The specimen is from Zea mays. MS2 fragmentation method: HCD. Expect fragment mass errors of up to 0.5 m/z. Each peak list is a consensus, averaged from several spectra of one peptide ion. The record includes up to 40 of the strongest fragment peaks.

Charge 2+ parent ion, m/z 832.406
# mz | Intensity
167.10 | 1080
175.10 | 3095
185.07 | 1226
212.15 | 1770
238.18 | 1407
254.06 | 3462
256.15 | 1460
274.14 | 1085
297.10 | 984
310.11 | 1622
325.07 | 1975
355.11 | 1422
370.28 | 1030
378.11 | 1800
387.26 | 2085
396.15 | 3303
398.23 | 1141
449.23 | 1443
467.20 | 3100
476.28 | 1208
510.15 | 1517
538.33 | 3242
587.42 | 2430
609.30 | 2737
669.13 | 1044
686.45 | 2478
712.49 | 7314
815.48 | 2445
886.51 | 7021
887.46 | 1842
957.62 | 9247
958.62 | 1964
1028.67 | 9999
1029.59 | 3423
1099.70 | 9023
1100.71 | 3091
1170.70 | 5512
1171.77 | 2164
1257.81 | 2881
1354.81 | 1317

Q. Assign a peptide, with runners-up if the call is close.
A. {"AAS[Phospho]PSAAAAAEVAELVR": 0.99}

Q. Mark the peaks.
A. y1 (175.10), b3-98 (212.15), y2-18 (256.15), y2 (274.14), b3 (310.11), y3-17 (370.28), y3 (387.26), b5-98 (396.15), b6-98 (467.20), b5-18 (476.28), b7-98 (538.33), y5 (587.42), b8-98 (609.30), y14-18^2 (669.13), y6 (686.45), y15-98^2 (712.49), y7 (815.48), y8 (886.51), y8 iso1 (887.46), y9 (957.62), y9 iso1 (958.62), y10 (1028.67), y10 iso1 (1029.59), y11 (1099.70), y11 iso1 (1100.71), y12 (1170.70), y12 iso1 (1171.77), y13 (1257.81), y14 (1354.81)